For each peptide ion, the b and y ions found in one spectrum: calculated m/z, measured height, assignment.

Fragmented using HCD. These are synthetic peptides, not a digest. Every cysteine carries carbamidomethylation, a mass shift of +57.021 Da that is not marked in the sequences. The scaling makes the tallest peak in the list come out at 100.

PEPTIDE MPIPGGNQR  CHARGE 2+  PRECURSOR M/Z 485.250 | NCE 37
175.119 6 y1
229.101 11 b2
303.178 1 y2
314.662 17 y6(2+)
342.185 21 b3
474.242 2 y4
531.263 13 y5
628.316 100 y6
741.400 10 y7
838.453 11 y8

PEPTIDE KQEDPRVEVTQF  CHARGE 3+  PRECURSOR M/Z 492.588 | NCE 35
166.086 100 y1
257.161 6 b2
294.145 3 y2
377.696 3 b6(2+)
386.203 3 b3
395.193 1 y3
427.230 2 b7(2+)
488.267 1 y8(2+)
491.751 31 b8(2+)
501.230 54 b4
541.285 21 b9(2+)
591.809 13 b10(2+)
655.839 5 b11(2+)
754.384 1 b6
853.453 1 b7
982.495 3 b8
1081.564 2 b9
1182.611 1 b10

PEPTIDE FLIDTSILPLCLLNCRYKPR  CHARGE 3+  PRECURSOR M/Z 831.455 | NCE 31
175.119 6 y1
261.160 49 b2
272.172 5 y2
489.271 5 b4
790.435 5 b7
795.424 82 y12(2+)
851.966 62 y13(2+)
908.508 35 y14(2+)
952.024 51 y15(2+)
993.505 5 y7
1002.548 65 y16(2+)
1060.061 100 y17(2+)
1116.603 70 y18(2+)

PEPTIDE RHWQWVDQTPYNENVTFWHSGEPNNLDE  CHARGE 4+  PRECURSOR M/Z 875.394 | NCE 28
148.060 58 y1
263.087 100 y2
294.167 25 b2
304.656 5 b4(2+)
376.171 16 y3
397.696 31 b5(2+)
447.230 17 b6(2+)
480.247 16 b3
490.214 4 y4
504.744 27 b7(2+)
568.773 31 b8(2+)
580.934 4 b13(3+)
608.305 48 b4
619.297 63 b9(2+)
667.823 8 b10(2+)
701.310 38 y6
749.355 13 b11(2+)
773.334 6 y13(2+)
794.385 30 b5
806.376 14 b12(2+)
870.898 27 b13(2+)
871.400 26 b20(3+)
893.453 42 b6
927.919 22 b14(2+)
944.411 12 y16(2+)
977.453 22 b15(2+)
1008.480 47 b7
1027.977 8 b16(2+)
1101.511 7 b17(2+)
1136.538 22 b8
1237.586 66 b9
1297.544 7 y11
1399.628 18 b22(2+)
1497.702 6 b11
1545.661 5 y13

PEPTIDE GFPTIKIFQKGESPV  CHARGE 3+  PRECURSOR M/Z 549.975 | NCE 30
118.086 7 y1
205.097 16 b2
215.139 73 y2
302.171 12 y3
566.822 8 y10(2+)
616.330 13 y6
623.364 11 y11(2+)
673.877 22 b12(2+)
673.888 22 y12(2+)
717.393 2 b13(2+)
722.414 100 y13(2+)
744.389 6 y7
757.461 7 b7
891.457 11 y8
1004.541 10 y9
1132.636 7 y10

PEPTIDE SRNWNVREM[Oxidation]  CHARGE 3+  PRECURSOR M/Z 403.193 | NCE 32
166.053 31 y1
244.140 46 b2
275.636 3 y4(2+)
295.096 3 y2
329.656 3 b5(2+)
358.183 100 b3
451.197 66 y3
457.241 15 b7(2+)
544.263 28 b4
550.265 69 y4
658.306 45 b5
664.308 24 y5
757.374 6 b6

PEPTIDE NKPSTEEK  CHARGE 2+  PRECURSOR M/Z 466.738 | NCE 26
147.113 4 y1
243.145 11 b2
276.155 5 y2
345.669 2 y6(2+)
409.716 5 y7(2+)
593.278 1 y5
657.320 3 b6
690.330 100 y6
786.363 2 b7
818.425 1 y7